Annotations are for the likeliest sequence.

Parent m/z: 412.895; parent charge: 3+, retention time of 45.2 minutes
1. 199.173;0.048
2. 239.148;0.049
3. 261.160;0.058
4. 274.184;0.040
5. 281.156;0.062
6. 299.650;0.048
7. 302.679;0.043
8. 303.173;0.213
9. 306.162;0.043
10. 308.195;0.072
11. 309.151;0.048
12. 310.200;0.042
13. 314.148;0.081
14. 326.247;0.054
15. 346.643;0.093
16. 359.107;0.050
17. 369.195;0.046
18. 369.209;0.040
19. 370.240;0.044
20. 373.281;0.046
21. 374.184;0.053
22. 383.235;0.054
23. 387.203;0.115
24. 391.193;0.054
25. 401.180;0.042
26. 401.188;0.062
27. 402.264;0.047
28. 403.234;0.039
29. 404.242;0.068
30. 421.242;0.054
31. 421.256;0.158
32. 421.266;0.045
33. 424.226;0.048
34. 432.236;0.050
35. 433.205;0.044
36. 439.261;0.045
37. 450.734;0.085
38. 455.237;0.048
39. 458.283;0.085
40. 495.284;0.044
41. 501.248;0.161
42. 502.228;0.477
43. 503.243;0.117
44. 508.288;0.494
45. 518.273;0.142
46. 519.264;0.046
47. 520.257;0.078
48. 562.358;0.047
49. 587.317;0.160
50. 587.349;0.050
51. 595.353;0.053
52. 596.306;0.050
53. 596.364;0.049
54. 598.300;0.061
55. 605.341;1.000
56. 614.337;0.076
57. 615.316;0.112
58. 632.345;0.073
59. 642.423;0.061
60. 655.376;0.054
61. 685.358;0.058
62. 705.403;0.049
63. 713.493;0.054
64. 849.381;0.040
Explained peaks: 239.148 b2-18, 274.184 y2, 303.173 y5^2, 387.203 b3-17, 421.256 y3, 501.248 b4-18, 502.228 b4-17, 508.288 y4, 519.264 b4, 605.341 y5, 614.337 b5-18, 615.316 b5-17, 632.345 b5
Best candidate: QKFDLPSFVR - 99%
Formula: C58H89N15O15
Monoisotopic mass: 1235.6663 Da
Explained intensity: 50%
Bonds covered: 5 of 9
Source protein: GTP-binding protein (NEF87_004951, A0ABY6HZ94)
Position in protein: 36-45
Order taken from the database: Q1-D4, V9-R10

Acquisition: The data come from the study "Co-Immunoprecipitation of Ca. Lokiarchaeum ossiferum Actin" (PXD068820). The sample originates from Candidatus Lokiarchaeum ossiferum. Conditions of this sample: material: formaldehyde-crosslinked cell lysate; treatment: anti-Lokiactin antibody pull-down; extract: immunoprecipitation, on-bead digest. Cleaved with trypsin. The instrument in this experiment was timsTOF HT.